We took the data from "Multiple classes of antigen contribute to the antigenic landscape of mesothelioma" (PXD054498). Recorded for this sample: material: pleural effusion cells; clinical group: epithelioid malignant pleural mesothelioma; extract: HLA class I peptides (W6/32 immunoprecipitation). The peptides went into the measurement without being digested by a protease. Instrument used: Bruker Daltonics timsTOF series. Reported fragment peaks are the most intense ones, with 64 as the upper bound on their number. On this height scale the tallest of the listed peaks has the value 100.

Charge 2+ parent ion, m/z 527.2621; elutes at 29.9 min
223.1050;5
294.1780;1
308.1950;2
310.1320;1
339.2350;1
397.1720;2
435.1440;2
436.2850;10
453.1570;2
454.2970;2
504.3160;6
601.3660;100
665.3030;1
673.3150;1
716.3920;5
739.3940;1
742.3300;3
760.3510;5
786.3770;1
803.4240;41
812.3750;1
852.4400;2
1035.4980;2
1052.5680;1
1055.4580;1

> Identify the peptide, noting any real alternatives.
SYSDPPLKF
Confidence: 99%
Other contenders: -

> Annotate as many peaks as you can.
223.11 → a2
294.18 → y2
308.20 → PPL internal
310.13 → a3
339.24 → PLK internal
397.17 → SDPP internal
435.14 → b4-H2O
436.29 → PPLK internal
453.16 → b4
504.32 → y4
601.37 → y5
716.39 → y6
742.33 → b7-H2O
760.35 → b7
803.42 → y7

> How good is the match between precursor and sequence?
Computed m/z 527.2662, giving -7.8 ppm error.